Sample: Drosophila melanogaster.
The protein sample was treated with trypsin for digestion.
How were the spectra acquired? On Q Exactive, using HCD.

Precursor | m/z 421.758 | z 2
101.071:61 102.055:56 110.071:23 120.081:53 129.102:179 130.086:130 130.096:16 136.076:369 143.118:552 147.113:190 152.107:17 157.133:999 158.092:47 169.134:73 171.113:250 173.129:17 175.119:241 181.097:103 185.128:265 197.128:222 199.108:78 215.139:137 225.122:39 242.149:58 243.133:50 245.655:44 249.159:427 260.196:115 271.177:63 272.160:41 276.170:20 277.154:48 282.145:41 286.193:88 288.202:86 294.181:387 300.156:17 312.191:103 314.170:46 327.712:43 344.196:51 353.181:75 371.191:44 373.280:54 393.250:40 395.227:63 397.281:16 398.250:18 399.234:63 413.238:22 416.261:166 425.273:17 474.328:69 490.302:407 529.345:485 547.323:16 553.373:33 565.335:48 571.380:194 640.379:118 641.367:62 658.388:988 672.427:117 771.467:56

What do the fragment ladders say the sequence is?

The precursor ion at m/z 421.758 carries charge 2+, so its neutral mass is 841.501 Da.

y ladder (C-terminus first), start = water + proton (19.018):
y1 175.119: +156.101 = R
y2 288.202: +113.083 = L/I
y3 416.261: +128.059 = Q
y4 529.345: +113.084 = L/I
y5 658.388: +129.043 = E
y6 771.467: +113.079 = L/I
From the final y ion to the whole peptide (MH+): 71.04 = A

Series: b; read from: N-terminus; start: a proton (1.007):
b2 185.128: +184.121 = a gap that could be A + L/I
b3 314.170: +129.042 = E

The matched peptide is ALELQIR, calculated mass 841.502 Da. Telling L from I takes more than these masses.

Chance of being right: 0.99
Annotation: 101.071 Q immonium, 102.055 E immonium, 157.133 a2, 158.092 y1-17, 175.119 y1, 185.128 b2, 215.139 int LE-28, 225.122 int LE-18, 242.149 int LQ, 243.133 int LE, 271.177 y2-17, 288.202 y2, 314.170 b3, 353.181 int ELQ-18, 371.191 int ELQ, 398.250 y3-18, 399.234 y3-17, 416.261 y3, 529.345 y4, 640.379 y5-18, 658.388 y5, 771.467 y6